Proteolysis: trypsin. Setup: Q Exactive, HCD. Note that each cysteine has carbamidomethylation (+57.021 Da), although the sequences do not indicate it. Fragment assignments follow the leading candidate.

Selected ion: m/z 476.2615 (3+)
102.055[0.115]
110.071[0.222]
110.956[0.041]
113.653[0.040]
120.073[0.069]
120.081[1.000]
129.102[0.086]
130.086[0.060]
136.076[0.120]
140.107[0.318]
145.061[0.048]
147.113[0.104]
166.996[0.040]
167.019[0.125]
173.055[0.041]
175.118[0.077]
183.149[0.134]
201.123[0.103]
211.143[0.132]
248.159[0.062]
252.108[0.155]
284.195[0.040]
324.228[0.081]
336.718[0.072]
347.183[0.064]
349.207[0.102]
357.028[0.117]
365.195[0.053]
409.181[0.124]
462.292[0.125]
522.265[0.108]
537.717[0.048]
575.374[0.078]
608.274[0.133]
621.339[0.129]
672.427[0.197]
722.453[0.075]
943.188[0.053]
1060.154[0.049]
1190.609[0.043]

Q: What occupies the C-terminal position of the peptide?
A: It is lysine (K).

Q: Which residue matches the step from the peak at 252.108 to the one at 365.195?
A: Peak-to-peak difference 113.087; matches leucine or isoleucine (L/I), residue mass 113.084.

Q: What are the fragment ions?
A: 147.113 is y1 +K, 248.159 is y2 +T, 349.207 is y3 +T, 462.292 is y4 +L, 575.374 is y5 +L, 672.427 is y6 +P, 336.718 is y6++, 252.108 is b2 +HN, 365.195 is b3 +L, 608.274 is b6 +ADG, 129.102 is y1-H2O, 130.086 is y1-NH3, 347.183 is b3-H2O, 145.061 is internal-DG-CO, 173.055 is internal-DG, 183.149 is internal-PL-CO, 211.143 is internal-PL, 324.228 is internal-PLL, 110.071 is immonium H, 120.081 is immonium F

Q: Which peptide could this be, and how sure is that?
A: {"HNLADGFPLLTTK": "almost certain"}

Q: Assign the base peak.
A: m/z 120.081 is identified as immonium F, representing the immonium ion of phenylalanine.

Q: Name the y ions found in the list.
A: y1, y2, y3, y4, y5 and y6.

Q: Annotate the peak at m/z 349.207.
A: The peak at m/z 349.207 comes from y3, that is, the last 3 residues (TTK), charge 1+.

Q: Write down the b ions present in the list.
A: b2, b3 and b6.